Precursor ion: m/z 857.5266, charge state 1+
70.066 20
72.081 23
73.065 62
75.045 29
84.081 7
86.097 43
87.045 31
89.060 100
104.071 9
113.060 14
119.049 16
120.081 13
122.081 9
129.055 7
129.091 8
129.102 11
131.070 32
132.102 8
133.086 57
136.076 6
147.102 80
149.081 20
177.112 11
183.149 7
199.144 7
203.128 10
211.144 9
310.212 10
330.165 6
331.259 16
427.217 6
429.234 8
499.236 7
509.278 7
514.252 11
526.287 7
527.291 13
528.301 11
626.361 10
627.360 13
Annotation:
132.102,y1 +L
330.165,b3 +TEV
429.234,b4 +V
528.301,b5 +V
72.081,imm V
86.097,imm L/I
What it could be:
- TEVVVVVL - 90%
Monoisotopic mass: 856.5270 Da
Intensity explained: 13%
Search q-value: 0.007
Taxon: Homo sapiens

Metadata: The material is from Homo sapiens. Sample conditions: strain: HMy2.C1R transfected with HLA-B*40:02; material: B lymphoblastoid cells; extract: HLA class I-bound peptides (W6/32 immunoaffinity, acid elution). No enzymatic digestion preceded the measurement of these peptides. The spectra come from Q Exactive, and fragmentation was by HCD.